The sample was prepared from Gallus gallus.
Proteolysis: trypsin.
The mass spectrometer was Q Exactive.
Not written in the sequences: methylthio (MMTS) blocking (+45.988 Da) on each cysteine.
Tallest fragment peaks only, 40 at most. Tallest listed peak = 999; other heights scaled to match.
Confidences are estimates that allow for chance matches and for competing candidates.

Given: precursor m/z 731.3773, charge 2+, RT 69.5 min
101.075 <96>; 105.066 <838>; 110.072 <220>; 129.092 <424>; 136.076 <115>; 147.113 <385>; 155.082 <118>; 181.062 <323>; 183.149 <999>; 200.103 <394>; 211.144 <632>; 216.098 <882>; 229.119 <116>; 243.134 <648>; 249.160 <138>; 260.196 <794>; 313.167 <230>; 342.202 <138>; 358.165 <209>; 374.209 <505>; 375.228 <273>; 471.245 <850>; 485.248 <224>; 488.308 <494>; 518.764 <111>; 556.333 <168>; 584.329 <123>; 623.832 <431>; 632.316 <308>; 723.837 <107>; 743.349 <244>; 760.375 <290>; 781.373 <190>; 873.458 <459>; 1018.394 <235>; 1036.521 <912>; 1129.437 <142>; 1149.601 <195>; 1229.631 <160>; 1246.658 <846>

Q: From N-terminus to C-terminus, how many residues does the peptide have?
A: The peptide has 12 residues.

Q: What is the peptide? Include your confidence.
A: SQPIYIQFSNHK
Certainty: 99%

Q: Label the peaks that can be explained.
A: 110.072: imm. H | 136.076: imm. Y | 147.113: y1 | 216.098: b2 | 374.209: PIY internal | 485.248: y4 | 518.764: y8^2+ | 623.832: y10^2+ | 632.316: y5 | 743.349: y6-NH3 | 760.375: y6 | 873.458: y7 | 1036.521: y8 | 1149.601: y9 | 1229.631: y10-NH3 | 1246.658: y10

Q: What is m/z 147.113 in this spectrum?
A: What appears at m/z 147.113 is y1, namely the last residue (K), charge 1+.

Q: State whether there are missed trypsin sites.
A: Zero missed sites.

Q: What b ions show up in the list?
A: b2.